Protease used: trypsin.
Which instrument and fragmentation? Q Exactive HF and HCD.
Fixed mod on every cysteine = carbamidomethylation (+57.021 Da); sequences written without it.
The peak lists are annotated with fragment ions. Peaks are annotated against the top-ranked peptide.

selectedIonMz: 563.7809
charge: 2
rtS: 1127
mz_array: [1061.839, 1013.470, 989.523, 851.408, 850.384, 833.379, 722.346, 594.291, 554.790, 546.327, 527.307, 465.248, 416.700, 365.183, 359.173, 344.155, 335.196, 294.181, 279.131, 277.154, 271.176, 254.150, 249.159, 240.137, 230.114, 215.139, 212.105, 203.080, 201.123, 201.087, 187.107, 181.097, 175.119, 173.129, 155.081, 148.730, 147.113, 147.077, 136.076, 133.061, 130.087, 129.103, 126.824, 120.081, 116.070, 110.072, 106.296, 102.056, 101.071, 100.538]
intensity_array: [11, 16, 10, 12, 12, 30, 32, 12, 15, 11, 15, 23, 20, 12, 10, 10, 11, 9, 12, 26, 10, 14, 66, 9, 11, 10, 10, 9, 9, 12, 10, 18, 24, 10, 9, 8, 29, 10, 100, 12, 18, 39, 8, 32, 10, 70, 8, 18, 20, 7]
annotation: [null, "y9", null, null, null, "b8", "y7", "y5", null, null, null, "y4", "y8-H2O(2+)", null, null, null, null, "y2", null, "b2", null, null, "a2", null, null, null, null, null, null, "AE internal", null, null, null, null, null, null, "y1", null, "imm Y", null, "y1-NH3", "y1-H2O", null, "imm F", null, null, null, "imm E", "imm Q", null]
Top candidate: IYQGAEGNFK (almost certain)
PTMs: none | Chemical formula: C51H75N13O16 | Calculated mass: 1125.5455 Da | Error: +1.6 ppm | Bond coverage: 7 of 9 | Peptide ends: one end was not made by the enzyme | Residues the ladder does not order: G4-A5, G7-N8